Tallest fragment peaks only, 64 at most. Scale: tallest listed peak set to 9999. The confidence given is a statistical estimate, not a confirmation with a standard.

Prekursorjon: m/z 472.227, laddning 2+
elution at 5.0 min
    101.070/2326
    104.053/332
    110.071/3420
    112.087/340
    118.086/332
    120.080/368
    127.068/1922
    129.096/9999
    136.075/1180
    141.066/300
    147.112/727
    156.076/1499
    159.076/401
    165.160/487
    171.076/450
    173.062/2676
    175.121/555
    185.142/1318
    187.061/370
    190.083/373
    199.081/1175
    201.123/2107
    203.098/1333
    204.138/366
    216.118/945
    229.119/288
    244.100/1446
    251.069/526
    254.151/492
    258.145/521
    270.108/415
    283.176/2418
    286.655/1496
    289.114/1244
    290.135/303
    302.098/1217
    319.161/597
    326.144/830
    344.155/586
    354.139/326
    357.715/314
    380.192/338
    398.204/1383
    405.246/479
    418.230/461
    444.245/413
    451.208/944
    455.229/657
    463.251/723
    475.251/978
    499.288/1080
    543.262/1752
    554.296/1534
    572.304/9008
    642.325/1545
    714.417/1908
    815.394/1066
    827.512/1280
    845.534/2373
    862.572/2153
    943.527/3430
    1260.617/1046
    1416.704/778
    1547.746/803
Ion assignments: 118.086 = y1, 290.135 = y3, 418.230 = y4, 475.251 = y5, 572.304 = y6, 286.655 = y6(2+), 815.394 = y9, 554.296 = y6-18, 354.139 = b5-18, 101.070 = a2, 283.176 = int PGK, 398.204 = int PGKD
Possible peptides:
- GADGAPGKDGV (99%)
Calculated monoisotopic mass: 942.4407 Da; Matched intensity: 26%; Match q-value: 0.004; Measured neutral mass: 942.439 Da; Specificity: one end was not made by the enzyme; Order not shown by the fragments: G1-A2, D3-A5, D9-G10

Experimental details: The proteins had been digested by trypsin.